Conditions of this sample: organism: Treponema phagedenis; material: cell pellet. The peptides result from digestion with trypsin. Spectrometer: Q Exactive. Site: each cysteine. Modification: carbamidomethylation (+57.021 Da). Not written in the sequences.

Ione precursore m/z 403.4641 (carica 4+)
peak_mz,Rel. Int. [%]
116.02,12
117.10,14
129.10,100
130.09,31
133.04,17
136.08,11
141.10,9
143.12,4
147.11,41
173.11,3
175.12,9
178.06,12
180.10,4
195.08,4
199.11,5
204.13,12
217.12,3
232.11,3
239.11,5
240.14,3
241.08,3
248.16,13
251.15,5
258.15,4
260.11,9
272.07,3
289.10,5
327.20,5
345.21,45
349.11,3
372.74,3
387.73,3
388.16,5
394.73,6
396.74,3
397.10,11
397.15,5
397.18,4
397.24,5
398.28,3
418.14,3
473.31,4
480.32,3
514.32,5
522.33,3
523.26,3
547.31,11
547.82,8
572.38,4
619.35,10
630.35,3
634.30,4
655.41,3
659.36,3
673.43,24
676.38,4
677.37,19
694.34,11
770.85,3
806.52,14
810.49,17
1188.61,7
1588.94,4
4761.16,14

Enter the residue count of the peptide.
Length: 14 residues.

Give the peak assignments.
{"147.11": "y1", "248.16": "y2", "345.21": "y3", "173.11": "y3++", "473.31": "y4", "572.38": "y5", "673.43": "y6", "810.49": "y7", "547.82": "y10++", "676.38": "y12++", "260.11": "b2", "388.16": "b3", "129.10": "y1-H2O", "130.09": "y1-NH3", "327.20": "y3-H2O", "655.41": "y6-H2O", "396.74": "y7-H2O++", "397.24": "y7-NH3++", "232.11": "a2", "418.14": "internal CQE", "133.04": "immonium C(cam)"}

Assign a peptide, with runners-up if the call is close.
VCQEGNLHTVKPTK, high

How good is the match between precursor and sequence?
Expected m/z 403.4634; deviation +1.7 ppm.

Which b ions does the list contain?
b2 and b3.

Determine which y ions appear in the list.
y1, y2, y3, y4, y5, y6, y7, y10 and y12.

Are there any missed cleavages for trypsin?
No site was missed.